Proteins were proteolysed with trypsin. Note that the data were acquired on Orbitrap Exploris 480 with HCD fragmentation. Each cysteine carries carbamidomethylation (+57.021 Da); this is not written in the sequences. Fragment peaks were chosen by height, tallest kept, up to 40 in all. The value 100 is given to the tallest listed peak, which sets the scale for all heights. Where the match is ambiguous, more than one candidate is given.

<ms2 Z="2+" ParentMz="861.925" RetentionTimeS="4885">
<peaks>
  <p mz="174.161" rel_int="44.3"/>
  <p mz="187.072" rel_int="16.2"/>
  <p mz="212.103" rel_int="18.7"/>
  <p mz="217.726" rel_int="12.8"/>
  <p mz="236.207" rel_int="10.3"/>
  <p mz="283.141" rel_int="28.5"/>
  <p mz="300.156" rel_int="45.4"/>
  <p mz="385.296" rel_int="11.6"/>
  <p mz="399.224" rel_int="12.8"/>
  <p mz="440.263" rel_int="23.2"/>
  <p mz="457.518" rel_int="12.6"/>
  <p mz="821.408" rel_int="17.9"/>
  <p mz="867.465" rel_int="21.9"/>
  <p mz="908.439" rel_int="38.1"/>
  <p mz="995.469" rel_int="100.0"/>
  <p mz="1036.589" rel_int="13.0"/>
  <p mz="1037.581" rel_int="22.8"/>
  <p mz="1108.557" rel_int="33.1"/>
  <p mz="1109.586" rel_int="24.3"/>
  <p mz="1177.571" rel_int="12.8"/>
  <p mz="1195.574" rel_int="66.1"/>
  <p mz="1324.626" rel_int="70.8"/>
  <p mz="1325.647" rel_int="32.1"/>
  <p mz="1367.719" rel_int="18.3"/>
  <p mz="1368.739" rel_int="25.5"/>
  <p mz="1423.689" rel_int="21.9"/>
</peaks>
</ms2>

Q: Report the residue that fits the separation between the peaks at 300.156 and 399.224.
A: The interval measures 99.068 and matches valine (V), residue mass 99.068.

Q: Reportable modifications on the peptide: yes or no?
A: None.

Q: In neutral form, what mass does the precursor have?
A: From (m/z − 1.00728) × 2 we get 1721.835 Da.

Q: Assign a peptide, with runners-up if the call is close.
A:
* GEIVESLSSSEESITR: 0.99

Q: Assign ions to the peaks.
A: b2 at 187.072, b3 at 300.156, b4 at 399.224, y7 at 821.408, y8 at 908.439, y9 at 995.469, y10 at 1108.557, y11-H2O at 1177.571, y11 at 1195.574, y12 at 1324.626, y13 at 1423.689

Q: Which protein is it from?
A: Beta-casein (CSN2, P02666, Bos taurus), residues 25 to 40.

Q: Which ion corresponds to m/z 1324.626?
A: m/z 1324.626: y12, the last 12 residues (ESLSSSEESITR), charge 1+.

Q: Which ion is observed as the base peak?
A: At m/z 995.469: y9, corresponding to the last 9 residues (SSSEESITR), charge 1+.